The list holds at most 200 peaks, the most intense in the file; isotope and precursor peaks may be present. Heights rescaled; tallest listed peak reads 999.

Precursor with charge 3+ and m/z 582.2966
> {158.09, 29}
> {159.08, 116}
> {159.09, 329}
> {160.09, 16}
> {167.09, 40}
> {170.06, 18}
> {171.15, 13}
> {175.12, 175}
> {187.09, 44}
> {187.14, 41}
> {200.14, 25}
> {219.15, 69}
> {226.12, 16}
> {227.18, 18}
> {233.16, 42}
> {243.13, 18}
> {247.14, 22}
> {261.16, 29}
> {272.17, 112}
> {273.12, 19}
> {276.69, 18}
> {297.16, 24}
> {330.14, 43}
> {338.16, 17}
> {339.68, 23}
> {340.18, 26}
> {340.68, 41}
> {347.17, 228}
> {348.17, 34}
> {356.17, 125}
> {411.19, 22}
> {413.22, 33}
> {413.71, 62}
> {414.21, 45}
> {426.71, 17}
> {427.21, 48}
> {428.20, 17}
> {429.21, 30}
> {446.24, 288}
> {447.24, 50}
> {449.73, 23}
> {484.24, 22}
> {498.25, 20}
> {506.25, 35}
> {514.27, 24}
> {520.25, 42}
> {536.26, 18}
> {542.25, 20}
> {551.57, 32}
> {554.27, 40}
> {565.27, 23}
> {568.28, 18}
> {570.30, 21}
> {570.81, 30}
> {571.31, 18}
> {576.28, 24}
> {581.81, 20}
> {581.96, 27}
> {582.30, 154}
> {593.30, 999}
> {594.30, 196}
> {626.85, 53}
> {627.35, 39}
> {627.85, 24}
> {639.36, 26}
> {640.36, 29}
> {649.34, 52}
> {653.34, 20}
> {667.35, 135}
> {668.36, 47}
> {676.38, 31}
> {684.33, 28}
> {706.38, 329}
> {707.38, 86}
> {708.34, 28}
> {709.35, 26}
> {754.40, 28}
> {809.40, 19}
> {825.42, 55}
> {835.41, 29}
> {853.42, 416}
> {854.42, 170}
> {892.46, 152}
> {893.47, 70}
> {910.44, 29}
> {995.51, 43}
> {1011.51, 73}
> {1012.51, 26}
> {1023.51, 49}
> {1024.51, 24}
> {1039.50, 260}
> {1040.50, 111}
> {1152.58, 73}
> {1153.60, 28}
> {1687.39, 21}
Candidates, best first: {"IFQM[+15.9949]GFLADVFDVAR": 0.30, "other": 0.70}
Interpreted peaks: 158.09 [y1-17], 175.12 [y1], 233.16 [a2], 261.16 [b2], 536.26 [b4], 576.28 [precursor-18^3], 706.38 [y6], 835.41 [b7-18], 853.42 [b7], 854.42 [b7 isotope], 892.46 [y8], 893.47 [y8 isotope], 1039.50 [b9], 1040.50 [b9 isotope], 1152.58 [y10]

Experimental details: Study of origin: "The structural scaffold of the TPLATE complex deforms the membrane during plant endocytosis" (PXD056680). Species: Arabidopsis thaliana. Enzyme used for proteolysis: trypsin.